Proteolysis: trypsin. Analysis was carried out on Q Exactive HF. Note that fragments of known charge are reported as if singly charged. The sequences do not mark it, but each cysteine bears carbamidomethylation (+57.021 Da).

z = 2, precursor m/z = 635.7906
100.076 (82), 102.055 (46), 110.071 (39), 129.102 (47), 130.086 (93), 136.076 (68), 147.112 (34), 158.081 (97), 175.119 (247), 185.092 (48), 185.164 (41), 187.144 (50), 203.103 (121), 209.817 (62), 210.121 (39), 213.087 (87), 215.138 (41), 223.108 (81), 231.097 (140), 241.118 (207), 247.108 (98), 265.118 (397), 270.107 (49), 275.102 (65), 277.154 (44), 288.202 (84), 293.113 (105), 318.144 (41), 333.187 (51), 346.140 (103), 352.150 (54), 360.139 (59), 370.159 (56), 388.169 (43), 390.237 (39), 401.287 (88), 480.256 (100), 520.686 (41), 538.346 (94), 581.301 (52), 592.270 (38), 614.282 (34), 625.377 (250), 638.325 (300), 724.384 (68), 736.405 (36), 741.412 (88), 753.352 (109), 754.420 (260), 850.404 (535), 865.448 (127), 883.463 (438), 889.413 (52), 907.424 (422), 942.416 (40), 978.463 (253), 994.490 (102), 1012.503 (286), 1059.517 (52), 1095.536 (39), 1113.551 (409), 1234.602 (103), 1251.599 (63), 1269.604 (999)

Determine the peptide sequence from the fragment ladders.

The precursor ion at m/z 635.7906 carries charge 2+, so its neutral mass is 1269.567 Da.

Take water plus a proton (19.018) as the start and read the y series from the C-terminus:
y1 175.119: +156.101 = R
y3 333.187: +158.068 = possibly A + S, or G + T
y4 480.256: +147.069 = F
y5 581.301: +101.045 = T
y6 638.325: +57.024 = G
y7 753.352: +115.027 = D
y8 850.404: +97.052 = P
y9 907.424: +57.020 = G
y10 978.463: +71.039 = A
Gap between the last y ion and the whole peptide (MH+): 292.11 = possibly E + Y

From these steps alone: [292.11 Da]AGPDGTF[158.068 Da]R.

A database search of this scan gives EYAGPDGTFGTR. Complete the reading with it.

292.11: EY, 292.106 by calculation
158.068: GT, 158.069 by calculation
Its calculated mass is 1269.563 Da, and the precursor gives 1269.567.

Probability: 0.99
Ions assigned:
m/z 850.404: y8
m/z 907.424: y9
m/z 265.118: a2
m/z 638.325: y6
m/z 978.463: y10
m/z 175.119: y1
m/z 753.352: y7
m/z 293.113: b2
m/z 346.140: b3-H2O
m/z 480.256: y4
m/z 136.076: imm(Y)
m/z 275.102: b2-H2O
m/z 889.413: y9-H2O
m/z 581.301: y5
m/z 333.187: y3
m/z 270.107: internal GPD
m/z 102.055: a1